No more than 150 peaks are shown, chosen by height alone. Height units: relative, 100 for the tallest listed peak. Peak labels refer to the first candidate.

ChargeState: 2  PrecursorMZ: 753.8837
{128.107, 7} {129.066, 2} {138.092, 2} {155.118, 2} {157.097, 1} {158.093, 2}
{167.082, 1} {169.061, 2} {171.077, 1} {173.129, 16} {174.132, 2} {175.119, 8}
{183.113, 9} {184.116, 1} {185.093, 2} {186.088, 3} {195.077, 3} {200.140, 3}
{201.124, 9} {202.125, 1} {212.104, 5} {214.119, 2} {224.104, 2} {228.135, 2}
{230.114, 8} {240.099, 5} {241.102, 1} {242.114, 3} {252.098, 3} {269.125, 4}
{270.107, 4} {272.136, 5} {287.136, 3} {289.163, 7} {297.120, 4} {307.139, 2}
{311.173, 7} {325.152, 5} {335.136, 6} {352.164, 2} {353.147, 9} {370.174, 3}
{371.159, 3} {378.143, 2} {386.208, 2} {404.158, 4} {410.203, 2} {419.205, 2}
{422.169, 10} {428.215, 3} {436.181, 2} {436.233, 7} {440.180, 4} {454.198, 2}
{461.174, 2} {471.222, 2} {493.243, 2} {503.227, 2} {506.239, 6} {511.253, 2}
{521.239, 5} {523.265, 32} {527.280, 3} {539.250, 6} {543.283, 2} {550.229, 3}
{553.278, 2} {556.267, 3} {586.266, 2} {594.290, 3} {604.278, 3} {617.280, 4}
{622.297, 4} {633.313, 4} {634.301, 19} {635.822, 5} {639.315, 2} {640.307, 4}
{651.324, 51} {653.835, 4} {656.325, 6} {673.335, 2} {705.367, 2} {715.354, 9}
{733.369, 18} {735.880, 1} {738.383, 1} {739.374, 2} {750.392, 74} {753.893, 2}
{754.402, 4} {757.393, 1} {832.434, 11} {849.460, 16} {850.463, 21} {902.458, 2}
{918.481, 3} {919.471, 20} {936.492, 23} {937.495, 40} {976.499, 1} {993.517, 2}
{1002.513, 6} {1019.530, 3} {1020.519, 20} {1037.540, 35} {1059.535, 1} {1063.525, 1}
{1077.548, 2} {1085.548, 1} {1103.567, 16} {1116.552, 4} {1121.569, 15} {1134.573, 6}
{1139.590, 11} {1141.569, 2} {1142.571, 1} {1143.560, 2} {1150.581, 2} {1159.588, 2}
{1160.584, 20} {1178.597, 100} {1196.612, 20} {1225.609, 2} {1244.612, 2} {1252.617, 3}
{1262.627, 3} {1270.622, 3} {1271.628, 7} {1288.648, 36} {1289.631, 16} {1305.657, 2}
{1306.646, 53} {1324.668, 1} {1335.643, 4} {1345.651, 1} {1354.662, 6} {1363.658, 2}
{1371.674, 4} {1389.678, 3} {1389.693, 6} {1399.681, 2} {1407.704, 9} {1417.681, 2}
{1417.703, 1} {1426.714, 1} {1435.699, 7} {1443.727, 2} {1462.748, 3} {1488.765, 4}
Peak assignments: none made
Rank 1: no peptide assigned
Observed mass: 1505.753 Da

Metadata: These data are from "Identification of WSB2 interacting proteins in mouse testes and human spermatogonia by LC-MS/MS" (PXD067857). Species in the dataset: Homo sapiens and Mus musculus. The study identifies proteins interacting with WSB2 in mouse testes and in a human spermatogonia cell line. Lysates were immunoprecipitated with an anti-WSB2 antibody or control IgG and the co-precipitated proteins identified by label-free LC-MS/MS. Experimental condition: material: spermatogonia cell line lysate; treatment: anti-WSB2 pull-down. Peptides were generated by digestion with trypsin. The instrument was Orbitrap Fusion Lumos. Fragments with a clear isotope pattern were recalculated as singly charged ions.